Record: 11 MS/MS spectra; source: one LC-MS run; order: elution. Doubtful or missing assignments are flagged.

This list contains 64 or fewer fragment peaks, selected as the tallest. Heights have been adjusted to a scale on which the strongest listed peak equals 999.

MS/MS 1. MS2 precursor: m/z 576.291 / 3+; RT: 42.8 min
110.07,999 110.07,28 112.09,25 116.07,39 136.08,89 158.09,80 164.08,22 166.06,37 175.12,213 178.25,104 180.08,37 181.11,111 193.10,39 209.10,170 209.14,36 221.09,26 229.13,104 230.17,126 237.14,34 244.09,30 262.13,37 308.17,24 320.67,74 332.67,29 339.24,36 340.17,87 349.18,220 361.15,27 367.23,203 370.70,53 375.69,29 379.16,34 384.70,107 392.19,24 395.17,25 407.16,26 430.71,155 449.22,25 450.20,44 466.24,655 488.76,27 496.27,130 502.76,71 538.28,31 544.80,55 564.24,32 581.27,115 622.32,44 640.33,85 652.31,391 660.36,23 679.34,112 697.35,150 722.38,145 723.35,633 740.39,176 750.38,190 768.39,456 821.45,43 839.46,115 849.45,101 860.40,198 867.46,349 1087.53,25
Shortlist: no peptide assigned

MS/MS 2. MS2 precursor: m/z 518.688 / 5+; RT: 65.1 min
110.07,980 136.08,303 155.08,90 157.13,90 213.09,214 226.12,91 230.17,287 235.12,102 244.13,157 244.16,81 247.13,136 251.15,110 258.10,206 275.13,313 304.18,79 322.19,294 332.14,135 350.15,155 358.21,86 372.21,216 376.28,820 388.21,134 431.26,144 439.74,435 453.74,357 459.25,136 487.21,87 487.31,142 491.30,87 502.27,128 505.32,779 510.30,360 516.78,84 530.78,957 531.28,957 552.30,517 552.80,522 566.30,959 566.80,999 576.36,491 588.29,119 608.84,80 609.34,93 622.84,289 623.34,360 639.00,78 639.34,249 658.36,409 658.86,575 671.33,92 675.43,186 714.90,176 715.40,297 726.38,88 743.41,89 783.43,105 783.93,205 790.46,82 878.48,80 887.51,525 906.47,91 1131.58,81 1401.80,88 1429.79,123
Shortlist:
#1 (tmt)-RDQNYPGAIAIHHPN(deam)VAEK(tmt) (prob. 99%)
Order taken from the database: R1-D2, Q3-N4
Peak annotations: 566.80 (b8++ iso1); 110.07 (H immonium); 566.30 (b8++); 530.78 (b7++); 531.28 (b7++ iso1); 376.28 (y1); 505.32 (y2); 658.86 (b10++ iso1); 887.51 (y6); 576.36 (y3); 658.36 (b10++); 623.34 (b9++ iso1); 453.74 (b5++); 275.13 (internal HH); 136.08 (Y immonium); 715.40 (b11++ iso1); 322.19 (internal AIH); 622.84 (b9++); 230.17 (whole tag); 372.21 (b4++); 213.09 (internal PN(deam)); 675.43 (y4); 714.90 (b11++); 350.15 (internal HPN(deam)); 487.31 (y2-H2O); 247.13 (internal HH-CO); 459.25 (internal AIHH); 388.21 (internal IHH); 502.27 (b6++); 251.15 (b2++); 783.43 (b12++); 235.12 (internal HP); 226.12 (internal PGA); 906.47 (b5); 155.08 (internal PG); 743.41 (b4); 726.38 (b4-NH3); 487.21 (internal HHPN(deam)); 790.46 (y5); 1131.58 (b8); 244.16 (y2-H2O++); 878.48 (a5); 639.00 (b15+++)

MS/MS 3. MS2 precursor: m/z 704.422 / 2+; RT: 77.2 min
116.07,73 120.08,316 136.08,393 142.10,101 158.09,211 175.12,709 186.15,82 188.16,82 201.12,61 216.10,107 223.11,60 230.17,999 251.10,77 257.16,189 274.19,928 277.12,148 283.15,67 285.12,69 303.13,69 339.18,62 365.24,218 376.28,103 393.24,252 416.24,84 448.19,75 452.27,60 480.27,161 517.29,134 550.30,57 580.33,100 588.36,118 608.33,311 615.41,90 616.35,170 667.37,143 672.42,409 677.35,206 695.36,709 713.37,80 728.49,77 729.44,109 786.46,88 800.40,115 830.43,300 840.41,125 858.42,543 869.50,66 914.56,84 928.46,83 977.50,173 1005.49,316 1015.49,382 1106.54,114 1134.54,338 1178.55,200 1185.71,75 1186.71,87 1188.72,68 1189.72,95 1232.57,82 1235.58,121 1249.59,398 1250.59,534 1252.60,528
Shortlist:
#1 (tmt)-GETVLGM(ox)VK(tmt) (prob. 75%)
Peak annotations: 230.17 (whole tag); 672.42 (prec-CH4SO++); 616.35 (b4); 517.29 (b3); 588.36 (a4); 729.44 (b5); 376.28 (y1); 615.41 (y4-CH4SO); 786.46 (b6); 416.24 (b2); 728.49 (y5-CH4SO); 869.50 (b7-CH4SO)

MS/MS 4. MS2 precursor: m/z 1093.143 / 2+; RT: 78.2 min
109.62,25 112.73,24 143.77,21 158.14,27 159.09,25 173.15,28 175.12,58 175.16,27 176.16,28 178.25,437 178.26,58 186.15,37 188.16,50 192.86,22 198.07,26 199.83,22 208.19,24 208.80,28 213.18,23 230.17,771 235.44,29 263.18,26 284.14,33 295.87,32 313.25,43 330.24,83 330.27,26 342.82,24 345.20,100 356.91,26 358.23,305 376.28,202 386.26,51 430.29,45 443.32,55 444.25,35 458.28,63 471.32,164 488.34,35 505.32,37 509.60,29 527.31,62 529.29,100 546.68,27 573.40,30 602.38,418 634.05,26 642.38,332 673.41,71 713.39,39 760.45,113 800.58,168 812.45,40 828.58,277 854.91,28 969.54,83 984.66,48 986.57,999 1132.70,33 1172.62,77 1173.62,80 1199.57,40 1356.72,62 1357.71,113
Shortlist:
#1 (tmt)-QLK(tmt)PSPWESAPEK(tmt) as its M+1 isotope (prob. 99%)
Order taken from the database: P4-S5, P6-E8
Peak annotations: 230.17 (whole tag); 602.38 (y3); 358.23 (b1); 828.58 (b3); 376.28 (y1); 800.58 (a3); 471.32 (b2); 1357.71 (y10 iso1); 760.45 (y5); 330.24 (a1); 1173.62 (y8 iso1); 1172.62 (y8); 673.41 (y4); 1356.72 (y10); 443.32 (a2); 505.32 (y2); 159.09 (W immonium)

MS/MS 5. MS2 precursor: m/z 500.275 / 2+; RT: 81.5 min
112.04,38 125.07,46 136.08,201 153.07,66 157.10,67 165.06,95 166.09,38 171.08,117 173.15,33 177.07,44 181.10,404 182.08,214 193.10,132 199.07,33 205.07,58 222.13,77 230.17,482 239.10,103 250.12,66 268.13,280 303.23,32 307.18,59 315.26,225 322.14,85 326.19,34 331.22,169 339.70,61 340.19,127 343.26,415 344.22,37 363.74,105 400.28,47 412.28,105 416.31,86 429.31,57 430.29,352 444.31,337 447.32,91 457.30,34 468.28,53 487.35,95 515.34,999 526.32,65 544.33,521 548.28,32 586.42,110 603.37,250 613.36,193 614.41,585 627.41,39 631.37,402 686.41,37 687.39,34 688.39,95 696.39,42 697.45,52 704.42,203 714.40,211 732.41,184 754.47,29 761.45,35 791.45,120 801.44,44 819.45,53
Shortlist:
#1 (tmt)-TIAVM(ox)GY (prob. 99%)
Order taken from the database: none
Peak annotations: 515.34 (b3); 614.41 (b4); 230.17 (whole tag); 444.31 (b2); 182.08 (y1); 136.08 (Y immonium); 331.22 (b1); 586.42 (a4); 239.10 (y2); 487.35 (a3); 416.31 (a2); 322.14 (y3-CH4SO); 468.28 (prec-CH4SO++); 697.45 (b5-CH4SO); 761.45 (b5); 303.23 (a1); 754.47 (b6-CH4SO)

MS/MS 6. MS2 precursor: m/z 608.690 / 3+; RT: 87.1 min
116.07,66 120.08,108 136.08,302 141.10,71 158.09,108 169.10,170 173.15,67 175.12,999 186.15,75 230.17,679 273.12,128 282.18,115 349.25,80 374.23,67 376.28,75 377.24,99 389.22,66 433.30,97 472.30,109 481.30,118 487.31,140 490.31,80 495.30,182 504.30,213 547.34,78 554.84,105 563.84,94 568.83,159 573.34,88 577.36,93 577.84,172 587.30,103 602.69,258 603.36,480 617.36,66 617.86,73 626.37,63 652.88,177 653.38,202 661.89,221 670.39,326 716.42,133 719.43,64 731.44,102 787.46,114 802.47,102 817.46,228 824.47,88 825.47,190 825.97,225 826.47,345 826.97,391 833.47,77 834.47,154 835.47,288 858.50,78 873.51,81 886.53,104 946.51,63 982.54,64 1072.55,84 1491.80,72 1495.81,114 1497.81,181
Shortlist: no reliable match

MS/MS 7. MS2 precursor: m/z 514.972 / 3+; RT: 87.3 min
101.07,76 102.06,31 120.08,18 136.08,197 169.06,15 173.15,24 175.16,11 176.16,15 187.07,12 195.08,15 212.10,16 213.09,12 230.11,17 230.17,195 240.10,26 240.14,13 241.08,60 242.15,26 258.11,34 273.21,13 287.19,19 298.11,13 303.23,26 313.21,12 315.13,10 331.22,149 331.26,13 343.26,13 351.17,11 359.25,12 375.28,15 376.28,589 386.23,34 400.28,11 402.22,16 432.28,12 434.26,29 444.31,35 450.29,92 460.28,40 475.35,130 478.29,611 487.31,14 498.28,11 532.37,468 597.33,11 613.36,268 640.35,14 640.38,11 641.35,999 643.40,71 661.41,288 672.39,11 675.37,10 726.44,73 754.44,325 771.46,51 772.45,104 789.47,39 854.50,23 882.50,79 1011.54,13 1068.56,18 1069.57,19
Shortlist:
#1 (tmt)-TFYLQEGVK(tmt) (prob. 99%)
Order taken from the database: none
Peak annotations: 641.35 (b3); 478.29 (b2); 376.28 (y1); 532.37 (y3); 754.44 (b4); 661.41 (y4); 613.36 (a3); 136.08 (Y immonium); 230.17 (whole tag); 331.22 (b1); 475.35 (y2); 772.45 (y5-NH3); 450.29 (a2); 882.50 (b5); 101.07 (Q immonium); 726.44 (a4); 643.40 (y4-H2O); 771.46 (y5-H2O); 460.28 (b2-H2O); 789.47 (y5); 386.23 (y5-H2O++); 258.11 (internal QE); 102.06 (E immonium); 240.10 (internal QE-H2O); 303.23 (a1); 242.15 (internal LQ); 854.50 (a5); 1069.57 (b7 iso1); 1068.56 (b7); 120.08 (F immonium); 230.11 (internal QE-CO); 169.06 (internal EG-H2O); 1011.54 (b6); 359.25 (y1-NH3); 187.07 (internal EG); 315.13 (internal QEG)

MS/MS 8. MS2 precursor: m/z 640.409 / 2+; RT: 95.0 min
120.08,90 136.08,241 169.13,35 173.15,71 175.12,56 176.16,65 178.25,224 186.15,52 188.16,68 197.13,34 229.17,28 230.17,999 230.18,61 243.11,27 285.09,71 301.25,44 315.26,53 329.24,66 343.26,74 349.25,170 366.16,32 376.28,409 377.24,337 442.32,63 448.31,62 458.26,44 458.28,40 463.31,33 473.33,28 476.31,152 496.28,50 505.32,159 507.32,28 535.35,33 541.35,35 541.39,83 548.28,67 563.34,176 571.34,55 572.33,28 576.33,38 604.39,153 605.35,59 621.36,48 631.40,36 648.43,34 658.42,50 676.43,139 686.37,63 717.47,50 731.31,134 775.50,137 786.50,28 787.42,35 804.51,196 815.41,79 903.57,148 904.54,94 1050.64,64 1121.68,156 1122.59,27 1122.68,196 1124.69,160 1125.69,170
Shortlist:
#1 (tmt)-FVSLVEK(tmt) (prob. 99%)
Order taken from the database: none
Peak annotations: 230.17 (whole tag); 376.28 (y1); 377.24 (b1); 804.51 (y5); 563.34 (b3); 349.25 (a1); 505.32 (y2); 604.39 (y3); 476.31 (b2); 903.57 (y6); 676.43 (b4); 775.50 (b5); 904.54 (b6); 120.08 (F immonium); 448.31 (a2); 658.42 (b4-H2O); 717.47 (y4); 631.40 (prec-H2O++); 648.43 (a4); 535.35 (a3); 786.50 (y5-H2O)

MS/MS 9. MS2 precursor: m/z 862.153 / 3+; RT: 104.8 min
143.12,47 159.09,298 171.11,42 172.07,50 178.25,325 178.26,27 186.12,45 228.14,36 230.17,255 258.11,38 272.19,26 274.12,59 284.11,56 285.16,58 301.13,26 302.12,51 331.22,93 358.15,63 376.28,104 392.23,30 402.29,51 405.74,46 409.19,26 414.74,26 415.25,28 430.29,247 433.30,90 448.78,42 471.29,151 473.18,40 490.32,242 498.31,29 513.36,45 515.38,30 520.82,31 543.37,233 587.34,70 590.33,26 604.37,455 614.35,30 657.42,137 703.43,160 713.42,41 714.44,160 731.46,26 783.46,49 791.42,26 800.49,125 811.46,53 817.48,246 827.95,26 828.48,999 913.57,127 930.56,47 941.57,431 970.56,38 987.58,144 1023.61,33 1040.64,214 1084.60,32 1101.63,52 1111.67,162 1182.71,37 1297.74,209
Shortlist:
#1 (tmt)-TVINGNIVAADWNGLNVNGGK(tmt) (prob. 99%)
Order taken from the database: none
Peak annotations: 828.48 (b6); 604.37 (y4); 941.57 (b7); 159.09 (W immonium); 230.17 (whole tag); 430.29 (b2); 817.48 (y6); 490.32 (y3); 543.37 (b3); 1040.64 (b8); 1297.74 (b11); 1111.67 (b9); 714.44 (b5); 703.43 (y5); 987.58 (y8); 657.42 (b4); 913.57 (a7); 800.49 (a6); 376.28 (y1); 331.22 (b1); 433.30 (y2); 587.34 (y4-NH3); 358.15 (internal WNG); 274.12 (internal DW-CO); 285.16 (internal ING); 811.46 (b6-NH3); 1101.63 (y9); 402.29 (a2); 302.12 (internal DW); 172.07 (internal NG); 143.12 (internal VA-CO); 930.56 (y7); 171.11 (internal VA); 473.18 (internal DWNG); 258.11 (internal AAD); 970.56 (y8-NH3); 1182.71 (b10); 228.14 (internal IN); 1023.61 (b8-NH3); 1084.60 (y9-NH3); 515.38 (a3); 301.13 (internal WN)

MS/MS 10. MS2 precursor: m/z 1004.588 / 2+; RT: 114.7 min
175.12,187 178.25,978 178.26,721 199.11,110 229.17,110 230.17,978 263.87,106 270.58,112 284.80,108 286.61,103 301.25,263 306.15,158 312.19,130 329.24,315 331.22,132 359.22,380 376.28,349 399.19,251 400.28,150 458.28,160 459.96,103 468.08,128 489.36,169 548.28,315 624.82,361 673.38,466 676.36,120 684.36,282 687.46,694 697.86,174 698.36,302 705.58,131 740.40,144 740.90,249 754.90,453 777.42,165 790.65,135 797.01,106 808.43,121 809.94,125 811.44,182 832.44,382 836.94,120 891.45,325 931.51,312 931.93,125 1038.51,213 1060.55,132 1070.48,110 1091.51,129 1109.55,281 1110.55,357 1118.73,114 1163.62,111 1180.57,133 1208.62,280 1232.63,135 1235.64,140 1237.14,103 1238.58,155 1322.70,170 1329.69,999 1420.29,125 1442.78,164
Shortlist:
#1 (tmt)-EVW(diox)QSFAVLPTIK(tmt) (prob. 90%)
Order taken from the database: Q4-S5, P10-T11
Peak annotations: 230.17 (whole tag); 687.46 (y4); 359.22 (b1); 1110.55 (b7 iso1); 376.28 (y1); 891.45 (b5); 1109.55 (b7); 1208.62 (b8); 1038.51 (b6); 489.36 (y2); 458.28 (b2); 331.22 (a1); 676.36 (b3)

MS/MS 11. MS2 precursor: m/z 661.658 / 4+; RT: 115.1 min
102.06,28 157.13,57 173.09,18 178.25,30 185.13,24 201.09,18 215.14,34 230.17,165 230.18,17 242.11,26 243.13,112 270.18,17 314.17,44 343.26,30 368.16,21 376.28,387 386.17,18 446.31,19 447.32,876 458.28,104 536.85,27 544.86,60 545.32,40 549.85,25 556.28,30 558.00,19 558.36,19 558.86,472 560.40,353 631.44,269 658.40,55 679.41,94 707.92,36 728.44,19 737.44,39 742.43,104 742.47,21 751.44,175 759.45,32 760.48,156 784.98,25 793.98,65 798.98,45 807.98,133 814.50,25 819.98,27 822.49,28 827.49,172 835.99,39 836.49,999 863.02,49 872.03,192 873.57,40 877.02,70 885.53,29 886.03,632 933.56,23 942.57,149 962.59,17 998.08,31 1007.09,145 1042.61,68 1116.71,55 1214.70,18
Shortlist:
#1 (tmt)-LDSLTK(tmt)P(ox)QGSLGVLEALAK(tmt) (prob. 65%)
Peak annotations: 836.49 (b12++); 447.32 (y2); 886.03 (b13++); 558.86 (b6++); 376.28 (y1); 560.40 (y3); 631.44 (y4); 751.44 (b10++); 827.49 (b12-H2O++); 230.17 (whole tag); 760.48 (y5); 942.57 (b14++); 1007.09 (b15++); 807.98 (b11++); 243.13 (internal LE); 742.43 (b10-H2O++); 458.28 (b2); 679.41 (b8++); 877.02 (b13-H2O++); 1042.61 (b16++); 157.13 (internal AL-CO); 658.40 (b4); 1116.71 (b6); 798.98 (b11-H2O++); 314.17 (internal LEA); 545.32 (b3); 873.57 (y6); 707.92 (b9++); 215.14 (internal LT); 759.45 (b5); 998.08 (b15-H2O++); 343.26 (b1); 556.28 (internal P(ox)QGSLG); 102.06 (E immonium); 242.11 (internal P(ox)Q); 549.85 (b6-H2O++); 185.13 (internal AL); 933.56 (b14-H2O++); 742.47 (y5-H2O); 386.17 (internal P(ox)QGS); 201.09 (internal EA); 173.09 (internal EA-CO); 270.18 (internal LGV)

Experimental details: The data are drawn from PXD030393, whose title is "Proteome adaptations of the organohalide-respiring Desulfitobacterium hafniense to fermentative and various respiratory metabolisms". The material is from Desulfitobacterium hafniense DCB-2. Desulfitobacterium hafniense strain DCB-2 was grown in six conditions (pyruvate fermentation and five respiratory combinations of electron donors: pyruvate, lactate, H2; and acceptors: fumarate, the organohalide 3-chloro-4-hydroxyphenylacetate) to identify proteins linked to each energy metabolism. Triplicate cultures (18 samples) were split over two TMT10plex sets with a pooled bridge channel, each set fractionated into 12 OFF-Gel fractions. The sample: strain: DCB-2; material: cells; extract: OFF-Gel peptide fraction; fraction: 07. Protein cleavage by trypsin. Spectra from Orbitrap Fusion Lumos, fragmentation method HCD.